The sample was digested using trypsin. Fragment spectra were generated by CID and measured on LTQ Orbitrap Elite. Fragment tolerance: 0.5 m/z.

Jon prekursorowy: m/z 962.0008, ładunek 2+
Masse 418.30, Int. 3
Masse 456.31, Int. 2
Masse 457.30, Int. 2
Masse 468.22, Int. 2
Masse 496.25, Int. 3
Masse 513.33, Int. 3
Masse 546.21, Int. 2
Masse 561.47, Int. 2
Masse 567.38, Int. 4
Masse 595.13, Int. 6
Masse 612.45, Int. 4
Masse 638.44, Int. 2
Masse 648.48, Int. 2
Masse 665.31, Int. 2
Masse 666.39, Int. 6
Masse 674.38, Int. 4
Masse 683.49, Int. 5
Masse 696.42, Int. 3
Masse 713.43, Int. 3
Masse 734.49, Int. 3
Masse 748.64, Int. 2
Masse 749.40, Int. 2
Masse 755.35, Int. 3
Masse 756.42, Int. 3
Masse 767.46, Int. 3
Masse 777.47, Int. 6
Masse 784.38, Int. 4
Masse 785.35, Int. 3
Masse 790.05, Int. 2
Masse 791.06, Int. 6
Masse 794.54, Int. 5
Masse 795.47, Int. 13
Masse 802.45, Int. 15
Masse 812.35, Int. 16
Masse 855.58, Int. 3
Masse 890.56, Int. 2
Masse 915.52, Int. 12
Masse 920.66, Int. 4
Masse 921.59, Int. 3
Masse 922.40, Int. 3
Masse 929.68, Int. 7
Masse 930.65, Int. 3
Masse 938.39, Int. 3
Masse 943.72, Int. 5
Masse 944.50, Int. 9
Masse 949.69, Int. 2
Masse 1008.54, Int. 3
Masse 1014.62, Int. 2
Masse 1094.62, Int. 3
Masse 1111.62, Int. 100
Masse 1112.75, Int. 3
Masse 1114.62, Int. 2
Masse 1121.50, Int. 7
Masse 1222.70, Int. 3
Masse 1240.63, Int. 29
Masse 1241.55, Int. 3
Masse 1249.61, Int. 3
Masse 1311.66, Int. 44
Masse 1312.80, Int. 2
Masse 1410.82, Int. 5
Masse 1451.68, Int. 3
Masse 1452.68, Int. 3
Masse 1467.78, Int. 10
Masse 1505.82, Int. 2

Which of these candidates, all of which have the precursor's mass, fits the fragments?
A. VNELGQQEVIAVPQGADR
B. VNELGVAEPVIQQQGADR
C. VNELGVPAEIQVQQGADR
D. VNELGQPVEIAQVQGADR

B, that is, VNELGVAEPVIQQQGADR. In terms of matched b and y ions, the counts are 10 for A, 23 for B, 15 for C and 10 for D.

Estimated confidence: confident
Identified fragments:
y4: 418.30
b4: 456.31
b5-NH3: 496.25
b5: 513.33
y5: 546.21
b6: 612.45
b7-H2O: 665.31
b7-NH3: 666.39
y6: 674.38
b7: 683.49
y14++: 734.49
y15++: 791.06
b8-H2O: 794.54
b8-NH3: 795.47
y7: 802.45
b8: 812.35
y16++: 855.58
y8: 915.52
b10: 1008.54
y10-NH3: 1094.62
y10: 1111.62
y10 M+1: 1112.75
y11-H2O: 1222.70
y11: 1240.63
y11 M+1: 1241.55
b12: 1249.61
y12: 1311.66
y12 M+1: 1312.80
y13: 1410.82
y14: 1467.78
b14: 1505.82